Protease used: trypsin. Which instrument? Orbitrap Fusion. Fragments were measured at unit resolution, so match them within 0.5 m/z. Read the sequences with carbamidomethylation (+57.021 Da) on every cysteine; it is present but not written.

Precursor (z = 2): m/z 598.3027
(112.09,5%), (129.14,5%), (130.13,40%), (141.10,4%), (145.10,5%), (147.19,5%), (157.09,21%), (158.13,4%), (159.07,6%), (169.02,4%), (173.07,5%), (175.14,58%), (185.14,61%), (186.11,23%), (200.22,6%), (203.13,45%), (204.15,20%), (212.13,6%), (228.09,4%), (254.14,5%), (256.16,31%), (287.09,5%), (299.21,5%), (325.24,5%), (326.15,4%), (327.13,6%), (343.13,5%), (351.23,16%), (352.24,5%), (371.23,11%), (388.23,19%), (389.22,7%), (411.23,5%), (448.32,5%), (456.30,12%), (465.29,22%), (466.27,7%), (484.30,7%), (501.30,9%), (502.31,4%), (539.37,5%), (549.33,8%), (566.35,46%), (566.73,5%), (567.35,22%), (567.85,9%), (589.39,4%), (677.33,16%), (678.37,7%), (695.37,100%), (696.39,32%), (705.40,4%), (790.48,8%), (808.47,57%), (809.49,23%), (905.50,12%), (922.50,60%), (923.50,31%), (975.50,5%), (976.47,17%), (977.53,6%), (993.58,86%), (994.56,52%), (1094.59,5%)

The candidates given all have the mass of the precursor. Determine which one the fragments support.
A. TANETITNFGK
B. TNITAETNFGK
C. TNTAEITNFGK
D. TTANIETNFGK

Best fit: D
Matches (b and y ions) = 8 for A, 8 for B, 8 for C and 13 for D.

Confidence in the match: 99%
Ion assignments:
- y1 +K, 147.19
- y2 +G, 204.15
- y3 +F, 351.23
- y4 +N, 465.29
- y5 +T, 566.35
- y6 +E, 695.37
- y7 +I, 808.47
- y8 +N, 922.50
- y9 +A, 993.58
- y10 +T, 1094.59
- b2 +TT, 203.13
- b4 +AN, 388.23
- b5 +I, 501.30
- y1-H2O, 129.14
- y1-NH3, 130.13
- y4-NH3, 448.32
- y5-NH3, 549.33
- y6-H2O, 677.33
- y7-H2O, 790.48
- y8-NH3, 905.50
- y9-NH3, 976.47
- b2-H2O, 185.14
- b3-H2O, 256.16
- b4-NH3, 371.23
- b5-NH3, 484.30
- a2, 175.14
- p-H2O²⁺, 589.39
- y3 iso1, 352.24
- b4 iso1, 389.22
- y4 iso1, 466.27
- b5 iso1, 502.31
- y6 iso1, 696.39
- y7 iso1, 809.49
- y8 iso1, 923.50
- y9-NH3 iso1, 977.53
- y9 iso1, 994.56